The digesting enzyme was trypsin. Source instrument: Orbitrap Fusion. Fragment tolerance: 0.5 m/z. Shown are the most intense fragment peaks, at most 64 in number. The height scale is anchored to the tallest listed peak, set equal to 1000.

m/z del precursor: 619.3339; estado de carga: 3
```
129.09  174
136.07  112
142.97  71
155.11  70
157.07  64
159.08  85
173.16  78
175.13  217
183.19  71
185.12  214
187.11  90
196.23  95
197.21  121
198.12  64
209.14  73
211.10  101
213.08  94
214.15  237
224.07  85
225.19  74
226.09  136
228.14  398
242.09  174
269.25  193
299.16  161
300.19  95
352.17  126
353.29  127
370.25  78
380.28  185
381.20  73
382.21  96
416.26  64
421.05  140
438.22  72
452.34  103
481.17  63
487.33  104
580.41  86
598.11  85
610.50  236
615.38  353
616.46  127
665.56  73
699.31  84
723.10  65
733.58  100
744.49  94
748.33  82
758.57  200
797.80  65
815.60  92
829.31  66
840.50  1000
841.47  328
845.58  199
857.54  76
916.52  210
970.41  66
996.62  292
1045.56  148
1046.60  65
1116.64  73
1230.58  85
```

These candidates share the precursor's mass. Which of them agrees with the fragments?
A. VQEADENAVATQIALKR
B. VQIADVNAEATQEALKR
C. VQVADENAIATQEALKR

Answer B: VQIADVNAEATQEALKR. Per candidate, the matched b and y ions number 8 for A, 17 for B and 10 for C.

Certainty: 99%
Peaks accounted for: y1-H2O 157.07, y1 175.13, y3++ 209.14, b2-NH3 211.10, b2 228.14, y3 416.26, y4 487.33, y11++ 615.38, y12++ 665.56, y13++ 723.10, y6 744.49, y14++ 758.57, y7 845.58, y8 916.52, y9 1045.56, y9 M+1 1046.60, y10 1116.64, y11 1230.58